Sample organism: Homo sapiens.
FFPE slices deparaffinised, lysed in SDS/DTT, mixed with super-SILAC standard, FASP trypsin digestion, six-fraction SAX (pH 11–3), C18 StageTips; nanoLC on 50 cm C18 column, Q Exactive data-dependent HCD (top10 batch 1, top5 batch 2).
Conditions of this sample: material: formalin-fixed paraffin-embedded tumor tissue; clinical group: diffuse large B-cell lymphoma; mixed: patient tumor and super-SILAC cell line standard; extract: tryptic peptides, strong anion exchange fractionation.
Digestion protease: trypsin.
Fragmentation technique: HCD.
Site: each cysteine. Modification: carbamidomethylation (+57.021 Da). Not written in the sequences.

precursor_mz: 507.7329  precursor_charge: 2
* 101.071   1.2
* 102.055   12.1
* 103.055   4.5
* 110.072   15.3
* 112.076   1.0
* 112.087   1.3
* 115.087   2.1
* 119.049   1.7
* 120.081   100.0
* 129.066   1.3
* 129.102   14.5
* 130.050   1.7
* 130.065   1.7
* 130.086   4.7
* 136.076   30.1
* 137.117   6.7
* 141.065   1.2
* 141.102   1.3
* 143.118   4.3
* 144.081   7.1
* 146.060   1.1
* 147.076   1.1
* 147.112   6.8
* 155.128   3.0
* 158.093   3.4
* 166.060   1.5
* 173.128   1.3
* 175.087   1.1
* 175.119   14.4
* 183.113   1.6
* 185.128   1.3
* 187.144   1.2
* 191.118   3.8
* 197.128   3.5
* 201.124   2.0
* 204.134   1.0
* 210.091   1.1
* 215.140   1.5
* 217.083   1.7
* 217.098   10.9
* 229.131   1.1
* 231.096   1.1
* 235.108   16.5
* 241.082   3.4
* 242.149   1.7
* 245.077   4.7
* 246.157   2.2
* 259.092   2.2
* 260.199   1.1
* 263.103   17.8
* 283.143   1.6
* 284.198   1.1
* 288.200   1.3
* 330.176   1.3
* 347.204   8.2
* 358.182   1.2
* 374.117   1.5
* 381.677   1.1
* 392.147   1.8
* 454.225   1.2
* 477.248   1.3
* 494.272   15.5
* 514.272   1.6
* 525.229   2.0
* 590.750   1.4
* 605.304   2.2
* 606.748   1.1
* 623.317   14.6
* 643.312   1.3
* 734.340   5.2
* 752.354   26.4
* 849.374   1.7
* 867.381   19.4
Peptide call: FDEEFTAR (confidence 99%)
PTMs: none
Precursor mass error: +5.7 ppm
Backbone bonds with an ion: 7 of 7
Protein match: Protein diaphanous homolog 2 (DIAPH2, O60879)
Protein positions: 504-511
Neutral mass: 1013.451 Da
Peak annotations:
120.081 imm F
752.354 y6
867.381 y7
263.103 b2
235.108 a2
494.272 y4
623.317 y5
175.119 y1
102.055 imm E
347.204 y3
734.340 y6-18
245.077 internal-DE
241.082 internal-EE-18
158.093 y1-17
605.304 y5-18
246.157 y2
259.092 internal-EE
392.147 b3
849.374 y7-18
217.083 internal-DE-28
374.117 internal-DEE
477.248 y4-17
112.087 imm R-17
330.176 y3-17
229.131 y2-17
231.096 internal-EE-28